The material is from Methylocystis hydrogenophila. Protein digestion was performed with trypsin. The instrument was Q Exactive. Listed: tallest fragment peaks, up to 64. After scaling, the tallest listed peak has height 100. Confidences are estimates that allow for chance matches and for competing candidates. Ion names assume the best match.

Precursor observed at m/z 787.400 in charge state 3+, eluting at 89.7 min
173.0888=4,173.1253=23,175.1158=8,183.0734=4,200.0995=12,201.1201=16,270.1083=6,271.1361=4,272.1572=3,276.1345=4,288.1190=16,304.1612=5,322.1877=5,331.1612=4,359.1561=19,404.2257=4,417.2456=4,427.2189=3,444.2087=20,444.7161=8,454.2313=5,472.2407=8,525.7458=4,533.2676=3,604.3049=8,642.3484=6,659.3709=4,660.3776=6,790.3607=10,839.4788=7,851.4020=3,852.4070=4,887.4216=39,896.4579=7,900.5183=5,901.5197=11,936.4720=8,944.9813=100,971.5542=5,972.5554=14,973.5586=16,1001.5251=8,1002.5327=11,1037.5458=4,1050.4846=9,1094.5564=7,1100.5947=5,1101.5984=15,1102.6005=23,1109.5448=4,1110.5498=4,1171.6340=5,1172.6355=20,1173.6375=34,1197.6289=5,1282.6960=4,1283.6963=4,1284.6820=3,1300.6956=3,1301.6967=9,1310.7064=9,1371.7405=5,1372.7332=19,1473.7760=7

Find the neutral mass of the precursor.
2359.178 Da = 3 × (m/z − 1.00728).

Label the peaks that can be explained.
404.2257: y4+; 533.2676: y5+ +E; 604.3049: y6+ +A; 887.4216: y9+ +PGE; 1050.4846: y10+ +Y; 525.7458: y10++; 896.4579: y16++; 944.9813: y17++ +P; 1001.5251: y18++ +L; 1094.5564: y20++ +DA; 288.1190: b3+ +ATD; 359.1561: b4+ +A; 472.2407: b5+ +L; 1197.6289: b11+; 1310.7064: b12+ +I; 1473.7760: b13+ +Y; 936.4720: y17-NH3++; 270.1083: b3-H2O+; 454.2313: b5-H2O+; 331.1612: a4+

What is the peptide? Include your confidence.
* ATDALPPLRDFIYPGEAEASAR (0.99)

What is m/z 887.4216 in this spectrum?
Ion: y9+. m/z: 887.4216. Corresponds to the last 9 residues (PGEAEASAR), charge 1+.

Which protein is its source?
Corrinoid adenosyltransferase (F7D13_09615, A0ABX6EMK1, Methylocystis rosea), residues 95 to 116 (not unique: other genes encoding it, 1).